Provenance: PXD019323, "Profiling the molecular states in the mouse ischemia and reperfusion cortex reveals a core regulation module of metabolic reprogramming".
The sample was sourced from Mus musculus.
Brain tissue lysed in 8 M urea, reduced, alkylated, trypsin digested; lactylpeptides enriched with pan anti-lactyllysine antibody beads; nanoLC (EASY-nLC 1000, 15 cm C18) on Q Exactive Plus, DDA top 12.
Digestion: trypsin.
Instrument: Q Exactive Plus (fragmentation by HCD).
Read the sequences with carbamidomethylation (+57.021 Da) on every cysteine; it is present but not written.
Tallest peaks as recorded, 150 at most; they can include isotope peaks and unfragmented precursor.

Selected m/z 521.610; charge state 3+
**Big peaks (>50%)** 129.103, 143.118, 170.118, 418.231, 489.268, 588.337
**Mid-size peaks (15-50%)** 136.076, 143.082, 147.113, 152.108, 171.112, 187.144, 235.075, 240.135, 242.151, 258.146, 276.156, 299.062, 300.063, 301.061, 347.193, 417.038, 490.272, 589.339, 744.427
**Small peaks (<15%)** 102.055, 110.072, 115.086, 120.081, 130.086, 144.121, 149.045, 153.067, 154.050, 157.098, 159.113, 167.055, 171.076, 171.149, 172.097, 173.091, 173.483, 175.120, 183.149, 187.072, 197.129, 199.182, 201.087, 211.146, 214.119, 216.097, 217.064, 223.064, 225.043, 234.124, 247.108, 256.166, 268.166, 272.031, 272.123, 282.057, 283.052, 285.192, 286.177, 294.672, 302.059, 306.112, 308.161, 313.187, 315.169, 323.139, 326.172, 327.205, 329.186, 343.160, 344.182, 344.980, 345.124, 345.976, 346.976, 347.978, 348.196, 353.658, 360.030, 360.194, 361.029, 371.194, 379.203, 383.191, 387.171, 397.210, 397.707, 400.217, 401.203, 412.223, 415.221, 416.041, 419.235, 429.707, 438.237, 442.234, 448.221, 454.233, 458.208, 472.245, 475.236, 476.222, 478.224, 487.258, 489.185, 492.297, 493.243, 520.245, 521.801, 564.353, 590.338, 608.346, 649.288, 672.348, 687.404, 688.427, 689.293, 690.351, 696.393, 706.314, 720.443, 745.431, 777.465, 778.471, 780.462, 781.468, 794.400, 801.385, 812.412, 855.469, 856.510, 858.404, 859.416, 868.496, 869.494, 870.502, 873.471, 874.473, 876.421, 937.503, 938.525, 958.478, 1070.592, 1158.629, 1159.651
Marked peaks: y1 at 147.11, y2 at 276.16, y3 at 347.19, y4 at 418.23, y5 at 489.27, y6 at 588.34, y6 2+ at 294.67, y7 at 687.40, y8 at 744.43, y9 at 873.47, y11 at 1158.63, b2 at 171.11, b3 at 258.15, b5 at 476.22, b6 at 690.35, b8 at 876.42, y1-H2O at 129.10, y1-NH3 at 130.09, y3-H2O at 329.19, y4-H2O at 400.22, y4-NH3 at 401.20, y5-NH3 at 472.25, b3-H2O at 240.14, b4-H2O at 387.17, b5-CH4SO at 412.22, b5-H2O at 458.21, b7-H2O at 801.39, b8-CH4SO at 812.41, b8-H2O at 858.40, b8-H2O 2+ at 429.71, a2 at 143.12, a5 at 448.22, int. AA-CO at 115.09, int. AA at 143.08, int. GV at 157.10, int. AE-CO at 173.09, int. EG at 187.07, int. AE at 201.09, int. AAA at 214.12, int. SM(+15.99)-H2O at 217.06, int. SM(+15.99) at 235.08, int. VAA at 242.15, int. GVV at 256.17, int. AAE at 272.12, int. AK(+86.04) at 286.18, int. SM(+15.99)A at 306.11, int. VAAA at 313.19, int. K(+86.04)E-H2O at 326.17, int. GVVA at 327.21, int. AAAE at 343.16, int. K(+86.04)E at 344.18, int. AK(+86.04)E-H2O at 397.21, int. AK(+86.04)E at 415.22, int. SM(+15.99)AK(+86.04) at 520.25, immonium E at 102.06, a2 M+1 at 144.12, y3 M+1 at 348.20, y4 M+1 at 419.24, y5 M+1 at 490.27, y6 M+1 at 589.34, y6 M+2 at 590.34, y8 M+1 at 745.43, y9 M+1 at 874.47
Call: GLSM(+15.99)AK(+86.04)EGVVAAAEK, highly likely, 90%
PTMs: oxidation on M4 and hydroxyisobutyrylation on K6; Calculated monoisotopic mass: 1561.8022 Da; Share of listed intensity explained: 59%; Cleavages seen: 13 of 14; Protein match: Beta-synuclein (Sncb, Q91ZZ3); Location: 7-21; Organism: Mus musculus; Measured neutral mass: 1561.808 Da